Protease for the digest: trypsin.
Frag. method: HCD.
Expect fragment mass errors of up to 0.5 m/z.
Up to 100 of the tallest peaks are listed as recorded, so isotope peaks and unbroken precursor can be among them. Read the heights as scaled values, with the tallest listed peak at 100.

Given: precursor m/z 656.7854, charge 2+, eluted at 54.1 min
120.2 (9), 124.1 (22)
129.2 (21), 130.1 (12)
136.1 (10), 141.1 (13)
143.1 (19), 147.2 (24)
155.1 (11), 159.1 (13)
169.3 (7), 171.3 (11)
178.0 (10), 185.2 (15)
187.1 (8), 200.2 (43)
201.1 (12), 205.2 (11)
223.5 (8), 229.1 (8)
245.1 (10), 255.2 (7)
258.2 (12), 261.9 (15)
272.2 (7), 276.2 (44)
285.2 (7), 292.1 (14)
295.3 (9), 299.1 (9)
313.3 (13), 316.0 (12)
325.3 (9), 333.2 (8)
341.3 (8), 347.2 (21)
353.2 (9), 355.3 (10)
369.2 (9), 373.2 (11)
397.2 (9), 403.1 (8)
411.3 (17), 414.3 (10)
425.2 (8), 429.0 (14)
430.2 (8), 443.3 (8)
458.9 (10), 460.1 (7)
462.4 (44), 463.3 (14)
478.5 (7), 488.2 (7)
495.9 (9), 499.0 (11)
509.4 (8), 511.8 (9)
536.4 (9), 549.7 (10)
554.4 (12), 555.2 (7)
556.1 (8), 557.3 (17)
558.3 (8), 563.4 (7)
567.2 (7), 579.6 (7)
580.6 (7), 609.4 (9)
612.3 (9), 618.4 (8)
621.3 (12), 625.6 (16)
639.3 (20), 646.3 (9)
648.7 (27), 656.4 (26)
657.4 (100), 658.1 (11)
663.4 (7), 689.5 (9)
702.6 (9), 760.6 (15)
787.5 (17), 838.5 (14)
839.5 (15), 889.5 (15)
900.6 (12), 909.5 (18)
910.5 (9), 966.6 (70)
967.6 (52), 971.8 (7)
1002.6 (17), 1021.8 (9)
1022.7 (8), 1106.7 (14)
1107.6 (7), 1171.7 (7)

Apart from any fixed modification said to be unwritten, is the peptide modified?
Yes, record oxidation on M4.

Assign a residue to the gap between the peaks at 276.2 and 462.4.
Measured gap 186.2 versus residue mass 186.1: a match to tryptophan (W).

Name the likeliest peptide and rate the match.
AAGM[Oxidation]GADNFWEK
Probability: 99%
Also possible: n/a

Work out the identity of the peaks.
y1 147.2
y2 276.2
y3 462.4
y4 609.4
y6 838.5
y7 909.5
y8 966.6
y9^2 557.3
y11^2 621.3
b2 143.1
b3 200.2
b4 347.2
y1-18 129.2
y2-18 258.2
precursor-17^2 648.7
imm. F 120.2
imm. W 159.1
y3+i 463.3
y7+i 910.5
y8+i 967.6